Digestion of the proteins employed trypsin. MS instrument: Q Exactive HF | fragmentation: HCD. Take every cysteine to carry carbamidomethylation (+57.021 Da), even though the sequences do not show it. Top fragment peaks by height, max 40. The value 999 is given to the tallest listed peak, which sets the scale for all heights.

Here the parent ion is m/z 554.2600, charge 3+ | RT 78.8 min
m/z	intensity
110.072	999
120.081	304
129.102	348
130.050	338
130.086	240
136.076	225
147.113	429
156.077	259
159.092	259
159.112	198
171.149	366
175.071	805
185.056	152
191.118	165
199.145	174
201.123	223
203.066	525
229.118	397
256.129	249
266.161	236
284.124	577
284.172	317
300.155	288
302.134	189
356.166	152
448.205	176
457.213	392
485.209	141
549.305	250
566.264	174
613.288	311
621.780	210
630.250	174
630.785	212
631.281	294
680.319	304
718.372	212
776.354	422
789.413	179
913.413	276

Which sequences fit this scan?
{"DSVVEAFHYAEEHK": 0.99}

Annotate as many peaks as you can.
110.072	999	immonium H
120.081	304	immonium F
129.102	348	y1-H2O
130.050	338	n/a
130.086	240	y1-NH3
136.076	225	immonium Y
147.113	429	y1
156.077	259	n/a
159.092	259	n/a
159.112	198	n/a
171.149	366	int. VV-CO
175.071	805	a2
185.056	152	b2-H2O
191.118	165	n/a
199.145	174	int. VV
201.123	223	int. VE-CO
203.066	525	b2
229.118	397	int. VE
256.129	249	n/a
266.161	236	y2-H2O
284.124	577	b3-H2O
284.172	317	y2
300.155	288	int. VEA
302.134	189	b3
356.166	152	n/a
448.205	176	y7-H2O++
457.213	392	y7++
485.209	141	n/a
549.305	250	n/a
566.264	174	y9++
613.288	311	y5
621.780	210	y10-H2O++
630.250	174	n/a
630.785	212	y10++
631.281	294	y10++ iso1
680.319	304	y11++
718.372	212	n/a
776.354	422	y6
789.413	179	n/a
913.413	276	y7

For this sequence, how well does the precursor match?
By calculation the m/z is 554.2582, which means an error of +3.2 ppm.

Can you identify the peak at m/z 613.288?
At m/z 613.288: y5, corresponding to the last 5 residues (AEEHK), charge 1+.

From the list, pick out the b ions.
b2 and b3.

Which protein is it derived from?
AAA+ ATPase domain-containing protein (CHLRE_14g627576v5, A0A2K3CYE9), residues 609 to 622.